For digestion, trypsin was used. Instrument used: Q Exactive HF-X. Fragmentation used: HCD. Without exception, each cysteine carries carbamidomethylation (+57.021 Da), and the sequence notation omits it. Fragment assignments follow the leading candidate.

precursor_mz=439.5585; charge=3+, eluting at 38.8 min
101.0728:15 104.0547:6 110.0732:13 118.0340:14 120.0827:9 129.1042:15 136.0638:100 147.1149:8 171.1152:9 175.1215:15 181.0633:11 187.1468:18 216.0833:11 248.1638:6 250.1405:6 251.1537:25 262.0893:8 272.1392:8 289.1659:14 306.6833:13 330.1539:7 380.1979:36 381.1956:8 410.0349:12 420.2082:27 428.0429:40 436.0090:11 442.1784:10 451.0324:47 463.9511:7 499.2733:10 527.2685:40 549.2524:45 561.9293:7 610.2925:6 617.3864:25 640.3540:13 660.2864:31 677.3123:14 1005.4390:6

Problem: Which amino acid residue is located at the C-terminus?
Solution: Arginine, written R.

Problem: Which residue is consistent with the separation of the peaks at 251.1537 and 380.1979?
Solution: The two peaks differ by 129.0442; this matches glutamate (E), residue mass 129.0426.

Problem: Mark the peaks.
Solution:
- 175.1215: y(1) +R
- 289.1659: y(2) +N
- 420.2082: y(3) +M
- 549.2524: y(4) +E
- 677.3123: y(5) +Q
- 251.1537: b(2) +LH
- 380.1979: b(3) +E
- 527.2685: b(4) +F
- 640.3540: b(5) +I
- 272.1392: y(2)-NH3
- 660.2864: y(5)-NH3
- 330.1539: y(5)-H2O 2+
- 499.2733: a(4)
- 101.0728: imm(Q)
- 104.0547: imm(M)
- 110.0732: imm(H)
- 120.0827: imm(F)

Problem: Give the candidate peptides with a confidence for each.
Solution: LHEFIQEMNR - secure